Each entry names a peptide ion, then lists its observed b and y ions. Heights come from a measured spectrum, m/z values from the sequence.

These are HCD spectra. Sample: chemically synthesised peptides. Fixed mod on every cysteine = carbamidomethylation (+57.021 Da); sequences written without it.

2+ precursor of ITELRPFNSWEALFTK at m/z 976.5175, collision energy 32
147.113	42	y1+
215.139	11	b2+
248.160	100	y2+
344.182	12	b3+
395.229	84	y3+
457.266	3	b4+
486.269	1	b8++
508.313	28	y4+
529.785	6	b9++
579.350	29	y5+
613.367	40	b5+
622.825	15	b10++
670.338	4	y11++
687.346	48	b11++
708.393	9	y6+
710.420	2	b6+
722.865	46	b12++
748.388	2	y12++
779.407	5	b13++
804.930	19	y13++
857.488	5	b7+
869.452	1	y14++
894.472	5	y7+
903.465	2	b15++
919.975	4	y15++
971.531	12	b8+
981.504	3	y8+
1058.563	25	b9+
1095.547	1	y9+
1244.642	23	b10+
1339.668	14	y11+
1373.685	37	b11+
1444.722	46	b12+
1557.806	40	b13+
1704.874	20	b14+
1805.922	5	b15+

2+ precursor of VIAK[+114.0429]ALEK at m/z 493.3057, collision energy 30
147.113	5	y1+
213.160	21	b2+
276.155	3	y2+
284.197	2	b3+
387.229	6	y6++
389.239	4	y3+
443.771	9	y7++
460.277	10	y4+
526.335	1	b4+
702.414	12	y5+
773.452	100	y6+
886.536	14	y7+

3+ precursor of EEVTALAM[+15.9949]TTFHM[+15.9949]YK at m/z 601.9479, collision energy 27
147.113	5	y1+
259.092	28	b2+
310.176	4	y2+
358.161	5	b3+
421.697	1	y6++
457.212	6	y3+
472.221	3	y7++
545.738	13	y8++
581.257	54	y9++
594.270	8	y4+
637.799	75	y10++
673.318	79	y11++
674.316	16	b12++
723.841	100	y12++
741.339	4	y5+
773.376	38	y13++
837.897	3	y14++
842.387	7	y6+
943.434	11	y7+
1090.470	6	y8+
1161.507	6	y9+
1274.591	2	y10+

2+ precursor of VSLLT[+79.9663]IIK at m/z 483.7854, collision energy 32
147.113	19	y1+
187.108	58	b2+
260.197	13	y2+
300.192	3	b3+
373.281	18	y3+
390.735	5	y6++
554.295	7	y4+
667.379	23	y5+
780.463	48	y6+
867.495	100	y7+

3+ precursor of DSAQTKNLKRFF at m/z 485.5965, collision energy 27
166.086	3	y1+
203.066	26	b2+
274.103	2	b3+
313.155	1	y2+
355.721	3	y5++
402.162	2	b4+
412.742	5	y6++
469.256	7	y3+
476.790	10	y7++
503.210	2	b5+
527.314	42	y8++
591.343	44	y9++
597.351	9	y4+
626.862	100	y10++
670.378	12	y11++
710.435	2	y5+
745.348	2	b7+
824.478	4	y6+
1053.620	1	y8+

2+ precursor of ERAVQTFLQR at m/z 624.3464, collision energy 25
175.119	22	y1+
286.151	16	b2+
303.178	3	y2+
357.188	2	b3+
416.262	4	y3+
416.719	1	b7++
456.257	2	b4+
473.261	1	b8++
537.291	2	b9++
559.825	100	y9++
563.330	3	y4+
584.315	2	b5+
664.378	7	y5+
685.363	3	b6+
792.436	7	y6+
832.431	5	b7+
891.505	3	y7+
945.515	6	b8+
962.542	12	y8+
1073.574	11	b9+

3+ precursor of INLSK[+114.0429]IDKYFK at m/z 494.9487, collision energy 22
147.113	1	y1+
228.134	17	b2+
341.218	2	b3+
528.298	2	y7++
571.814	23	y8++
585.340	1	y4+
628.356	78	y9++
668.867	1	b10++
685.377	100	y10++
700.366	1	y5+

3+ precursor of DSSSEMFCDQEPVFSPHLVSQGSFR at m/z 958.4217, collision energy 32
175.119	10	y1+
203.066	19	b2+
290.098	5	b3+
322.187	4	y2+
377.130	5	b4+
409.219	4	y3+
466.241	15	y4+
506.173	23	b5+
515.775	27	y9++
564.301	29	y10++
594.299	10	y5+
607.817	13	y11++
637.213	12	b6+
681.331	78	y6+
730.886	6	y13++
779.412	100	y14++
780.400	72	y7+
784.282	5	b7+
843.934	7	y15++
893.484	40	y8+
907.963	8	y16++
965.476	16	y17++
1030.543	13	y9+
1045.492	20	y18++
1119.026	18	y19++
1127.596	84	y10+
1184.546	11	y20++
1214.628	54	y11+
1361.696	30	y12+
1460.765	4	y13+
1557.817	52	y14+
1686.860	5	y15+

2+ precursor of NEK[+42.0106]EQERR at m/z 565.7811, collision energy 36
175.119	82	y1+
244.093	19	b2+
294.664	18	y4++
331.220	54	y2+
359.186	3	y5++
414.198	50	b3+
444.238	100	y6++
460.263	3	y3+
508.760	27	y7++
543.241	22	b4+
588.321	15	y4+
671.299	3	b5+
717.364	10	y5+
800.342	6	b6+
887.469	11	y6+
956.443	20	b7+

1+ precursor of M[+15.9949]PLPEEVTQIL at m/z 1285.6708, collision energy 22
358.180	3	b3+
584.275	4	b5+
713.317	7	b6+
812.386	29	b7+
913.434	11	b8+
928.499	39	y8+
1041.492	37	b9+
1154.576	100	b10+

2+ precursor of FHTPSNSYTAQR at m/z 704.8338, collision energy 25
285.135	64	b2+
386.182	53	b3+
512.246	3	y9++
562.770	11	y10++
631.300	9	y11++
725.358	1	y6+
926.433	2	y8+
1023.485	100	y9+
1124.533	54	y10+

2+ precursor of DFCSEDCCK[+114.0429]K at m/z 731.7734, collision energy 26
147.113	11	y1+
263.103	17	b2+
389.251	7	y2+
423.133	32	b3+
510.165	3	b4+
520.710	4	y7++
549.281	6	y3+
600.726	100	y8++
639.208	3	b5+
674.260	19	y9++
709.312	25	y4+
754.235	5	b6+
824.339	39	y5+
953.382	30	y6+
1040.414	86	y7+
1200.444	30	y8+
1316.434	8	b9+